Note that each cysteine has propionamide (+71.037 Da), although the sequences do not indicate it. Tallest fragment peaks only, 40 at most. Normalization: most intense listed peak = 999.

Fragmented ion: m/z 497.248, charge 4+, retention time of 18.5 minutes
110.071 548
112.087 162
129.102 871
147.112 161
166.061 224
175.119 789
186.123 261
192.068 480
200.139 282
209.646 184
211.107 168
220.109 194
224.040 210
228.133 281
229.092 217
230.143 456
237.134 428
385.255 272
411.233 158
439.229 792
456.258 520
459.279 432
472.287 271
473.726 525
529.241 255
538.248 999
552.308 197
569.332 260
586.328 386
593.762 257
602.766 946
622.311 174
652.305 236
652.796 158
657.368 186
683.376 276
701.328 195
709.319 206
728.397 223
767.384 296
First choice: KVNNLNVEENNSGDQRR
Confidence: almost certain, 99%
Lower-ranked matches: none found
Modified residues: none | Chemical formula: C78H132N30O31 | Calculated monoisotopic mass: 1984.9675 Da | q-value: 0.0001 | Source protein: Melanoma-associated antigen D1 (Maged1, Q9QYH6) | Residues: 246-262 | Organism: Mus musculus | Observed mass: 1984.963 Da
Ion assignments:
y1	175.119
y3	459.279
y3 2+	230.143
y8 2+	473.726
y9 2+	538.248
y10 2+	602.766
y11 2+	652.305
y12 2+	709.319
b4	456.258
b5	569.332
b6	683.376
y6-NH3	701.328
y9-H2O 2+	529.241
y10-H2O 2+	593.762
b4-NH3	439.229
b5-NH3	552.308
internal NL-CO	200.139
internal NL	228.133
internal NN	229.092
Imm-R-NH3	112.087

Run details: Species of origin: Mus musculus. Conditions of this sample: strain: NIH-3T3; material: fibroblast cells; treatment: retroviral transduction of ARHGAP36-LAP; time: 24 hours after transduction; medium: DMEM with 10% calf serum; extract: LAP tandem affinity purification (anti-GFP and S-protein beads), on-bead digest. Proteins were subjected to digestion with trypsin.